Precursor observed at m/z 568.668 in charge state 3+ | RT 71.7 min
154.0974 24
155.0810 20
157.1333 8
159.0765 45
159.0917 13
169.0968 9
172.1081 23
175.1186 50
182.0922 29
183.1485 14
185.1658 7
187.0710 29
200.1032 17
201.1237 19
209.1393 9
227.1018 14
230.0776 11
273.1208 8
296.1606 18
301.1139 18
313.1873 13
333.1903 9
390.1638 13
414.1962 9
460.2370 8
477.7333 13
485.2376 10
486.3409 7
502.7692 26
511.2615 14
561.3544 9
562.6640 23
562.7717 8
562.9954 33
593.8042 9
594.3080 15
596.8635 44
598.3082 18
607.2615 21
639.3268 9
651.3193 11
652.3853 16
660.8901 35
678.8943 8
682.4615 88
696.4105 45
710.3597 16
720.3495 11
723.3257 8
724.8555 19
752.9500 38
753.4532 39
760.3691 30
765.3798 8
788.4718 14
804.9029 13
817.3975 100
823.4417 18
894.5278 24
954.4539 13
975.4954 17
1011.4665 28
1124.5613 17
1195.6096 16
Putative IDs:
* QALAQAARPDPVVVLR, probability 0.99
Modified residues: none | Molecular formula: C75H130N24O21 | Calculated monoisotopic mass: 1702.9842 Da | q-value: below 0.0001 | Protein match: DUF1835 domain-containing protein (Rmet_3374, Q1LHY0) | Neutral mass: 1702.982 Da | Order taken from the database: A6-D10, P11-V12, V13-L15
Ions assigned: a2 = 172.11; y1 = 175.12; b2-H2O = 182.09; b2 = 200.10; b3-NH3 = 296.16; b3 = 313.19; y4 = 486.34; b10-H2O^2 = 502.77; p-H2O^3 = 562.66; p-NH3^3 = 563.00; y11^2 = 596.86; y12^2 = 660.89; y6 = 682.46; y13^2 = 696.41; y14^2 = 752.95; y14^2 M+1 = 753.45; y15^2 = 788.47

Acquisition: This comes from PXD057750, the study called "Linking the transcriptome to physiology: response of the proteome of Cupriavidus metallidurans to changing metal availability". Species: Cupriavidus metallidurans CH34. Sample details: medium: Tris-buffered mineral salt medium with sodium gluconate. The protease here was trypsin. Run on Orbitrap Exploris 480, fragmented with HCD.